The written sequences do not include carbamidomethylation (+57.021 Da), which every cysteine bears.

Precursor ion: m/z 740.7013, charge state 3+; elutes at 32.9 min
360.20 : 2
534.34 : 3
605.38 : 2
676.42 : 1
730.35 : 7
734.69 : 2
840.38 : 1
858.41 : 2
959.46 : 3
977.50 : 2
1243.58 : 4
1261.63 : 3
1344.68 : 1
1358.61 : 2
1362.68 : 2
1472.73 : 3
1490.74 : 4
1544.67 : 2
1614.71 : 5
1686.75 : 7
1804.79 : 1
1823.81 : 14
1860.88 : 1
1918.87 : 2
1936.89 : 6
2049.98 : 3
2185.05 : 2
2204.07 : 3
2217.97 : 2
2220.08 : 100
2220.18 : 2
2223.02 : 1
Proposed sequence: GLIIHAAADDFHTQPTGN(+0.98)AGGR [good, 95%]
Formula: C95H146N30O32; Theoretical neutral mass: 2219.0719 Da; Precursor mass error: +4.6 ppm; Bonds covered: 12 of 21; Species: Chryseobacterium nematophagum; Order not shown by the fragments: G1-L2, A8-D9, F11-H12, P15-N18, A19-R22
Identified fragments: {"y4": 360.20, "b5": 534.34, "b6": 605.38, "b7": 676.42, "y8": 730.35, "p-H2O^3": 734.69, "y9": 858.41, "y10": 959.46, "b10": 977.50, "y12": 1243.58, "b12": 1261.63, "b13-H2O": 1344.68, "y13": 1358.61, "b13": 1362.68, "b14-H2O": 1472.73, "b14": 1490.74, "y15": 1544.67, "y17": 1686.75, "y18": 1823.81, "b18": 1860.88, "y19-H2O": 1918.87, "y19": 1936.89, "y20": 2049.98, "p": 2220.08}

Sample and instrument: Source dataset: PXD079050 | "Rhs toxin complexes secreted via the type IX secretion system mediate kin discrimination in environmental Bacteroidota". In terms of species, the sample is from Chryseobacterium nematophagum. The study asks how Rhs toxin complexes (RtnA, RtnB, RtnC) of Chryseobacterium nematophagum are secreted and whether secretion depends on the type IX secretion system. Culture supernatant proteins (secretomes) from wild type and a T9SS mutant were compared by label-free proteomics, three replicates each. Sample conditions: material: culture supernatant (secreted proteins); time: overnight culture; extract: TCA precipitation. Protein cleavage by trypsin. Acquisition instrument: timsTOF HT.